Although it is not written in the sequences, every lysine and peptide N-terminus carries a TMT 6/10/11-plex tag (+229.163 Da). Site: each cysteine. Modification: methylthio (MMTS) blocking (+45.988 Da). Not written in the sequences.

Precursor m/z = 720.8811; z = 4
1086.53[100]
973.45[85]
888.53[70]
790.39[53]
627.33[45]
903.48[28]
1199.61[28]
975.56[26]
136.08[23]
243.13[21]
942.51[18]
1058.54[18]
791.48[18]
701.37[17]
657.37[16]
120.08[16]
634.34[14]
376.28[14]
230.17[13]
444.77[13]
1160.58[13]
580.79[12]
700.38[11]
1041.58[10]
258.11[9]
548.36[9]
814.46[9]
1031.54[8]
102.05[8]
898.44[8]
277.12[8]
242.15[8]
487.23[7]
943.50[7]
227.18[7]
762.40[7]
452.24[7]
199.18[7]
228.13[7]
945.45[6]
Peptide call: GPNEYIQEIEFENLSPGSVIIFR (prob. 90%)
Intensity explained: 54% | Bond coverage: 9 of 22 | Protein's organism: Mus musculus | Order not shown by the fragments: G1-E4, I9-L14, G17-V19, I20-R23
Peak annotations: 102.05 imm E, 120.08 imm F, 136.08 imm Y, 199.18 int. II-CO, 227.18 int. II, 228.13 int. NL, 230.17 tag ion, 242.15 int. IQ, 243.13 int. EI, 258.11 int. QE, 277.12 int. EF, 444.77 y8^2+, 548.36 y4, 627.33 b4, 657.37 y12-H2O^2+, 762.40 a5, 790.39 b5, 791.48 y7, 888.53 y8, 903.48 b6, 975.56 y9, 1031.54 b7, 1160.58 b8

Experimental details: The specimen is from Mus musculus. Sample conditions: strain: C57BL/6J; material: quadriceps muscle; extract: TiO2 phosphopeptide enrichment (acetyl-lysine flow-through); sex: male; mixed groups: young, aged, aged + Corylin, pooled reference. Protease: trypsin. Instrument for these spectra: Orbitrap Fusion Lumos.